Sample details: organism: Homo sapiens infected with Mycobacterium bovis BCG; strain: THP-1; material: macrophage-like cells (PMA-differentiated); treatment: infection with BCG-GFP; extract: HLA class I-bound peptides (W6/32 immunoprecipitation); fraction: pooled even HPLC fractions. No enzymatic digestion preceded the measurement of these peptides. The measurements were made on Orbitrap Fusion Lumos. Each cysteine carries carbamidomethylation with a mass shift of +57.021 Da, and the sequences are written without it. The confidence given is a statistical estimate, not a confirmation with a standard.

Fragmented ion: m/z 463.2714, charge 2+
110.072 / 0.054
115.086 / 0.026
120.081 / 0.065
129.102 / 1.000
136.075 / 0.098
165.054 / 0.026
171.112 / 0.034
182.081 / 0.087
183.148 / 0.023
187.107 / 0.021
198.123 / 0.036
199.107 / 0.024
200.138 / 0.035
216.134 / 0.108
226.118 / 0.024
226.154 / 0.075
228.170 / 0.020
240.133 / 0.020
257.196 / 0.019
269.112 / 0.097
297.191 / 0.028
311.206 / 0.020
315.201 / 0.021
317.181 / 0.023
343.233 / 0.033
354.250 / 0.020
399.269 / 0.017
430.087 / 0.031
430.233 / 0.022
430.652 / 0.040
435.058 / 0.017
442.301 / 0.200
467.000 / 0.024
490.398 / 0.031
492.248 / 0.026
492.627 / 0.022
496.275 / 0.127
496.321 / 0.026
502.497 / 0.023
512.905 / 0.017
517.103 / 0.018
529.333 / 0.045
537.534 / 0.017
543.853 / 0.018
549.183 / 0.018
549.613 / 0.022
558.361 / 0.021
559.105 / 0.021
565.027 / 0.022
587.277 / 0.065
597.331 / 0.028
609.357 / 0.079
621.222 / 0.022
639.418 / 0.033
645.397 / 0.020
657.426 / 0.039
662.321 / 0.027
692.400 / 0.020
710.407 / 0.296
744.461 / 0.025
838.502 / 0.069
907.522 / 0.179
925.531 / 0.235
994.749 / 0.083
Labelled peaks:
- 182.081: y1+
- 269.112: y2+
- 496.275: y4+
- 609.357: y5+
- 710.407: y6+
- 838.502: y7+
- 216.134: b2+
- 317.181: b3+
- 558.361: b5+
- 657.426: b6+
- 744.461: b7+
- 692.400: y6-H2O+
- 198.123: b2-H2O+
- 199.107: b2-NH3+
- 639.418: b6-H2O+
- 925.531: parent+
- 297.191: KVS-H2O internal
- 315.201: KVS internal
- 343.233: KTI internal
- 442.301: TIKV internal
- 136.075: imm. Y
Proposed peptide: SKTIKVSY, probability 99%
Modifications: none; Formula: C42H72N10O13; Calculated mass: 924.5280 Da; Intensity explained: 42%; Cleavages seen: 7 of 7; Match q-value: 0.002; Neutral mass: 924.528 Da